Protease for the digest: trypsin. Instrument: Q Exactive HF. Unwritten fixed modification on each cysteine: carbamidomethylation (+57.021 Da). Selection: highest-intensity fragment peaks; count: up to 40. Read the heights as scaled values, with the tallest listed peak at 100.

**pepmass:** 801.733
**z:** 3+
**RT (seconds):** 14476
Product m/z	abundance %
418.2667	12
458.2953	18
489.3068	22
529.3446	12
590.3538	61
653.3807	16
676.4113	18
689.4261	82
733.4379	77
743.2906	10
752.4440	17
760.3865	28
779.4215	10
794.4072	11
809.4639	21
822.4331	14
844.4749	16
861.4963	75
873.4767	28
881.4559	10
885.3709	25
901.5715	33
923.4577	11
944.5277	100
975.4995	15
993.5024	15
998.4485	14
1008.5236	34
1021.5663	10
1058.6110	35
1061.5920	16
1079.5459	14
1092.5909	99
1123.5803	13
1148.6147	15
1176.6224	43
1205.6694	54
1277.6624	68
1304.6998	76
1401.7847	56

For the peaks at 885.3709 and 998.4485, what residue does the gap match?
Gap: 113.0776 | Match: leucine or isoleucine (L/I) | Residue mass: 113.0841

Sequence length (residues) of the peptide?
It has 23 residues.

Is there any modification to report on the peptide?
Nope.

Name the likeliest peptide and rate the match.
AEYSYEAALTGADCVIVTAGLTK
ID confidence: very high, 99%

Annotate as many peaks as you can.
418.2667: y4
489.3068: y5
590.3538: y6
689.4261: y7
901.5715: y9
1061.5920: y10
1176.6224: y11
1304.6998: y13
743.2906: b6
885.3709: b8
998.4485: b9
822.4331: y17-NH3++

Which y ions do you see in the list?
y4, y5, y6, y7, y9, y10, y11 and y13.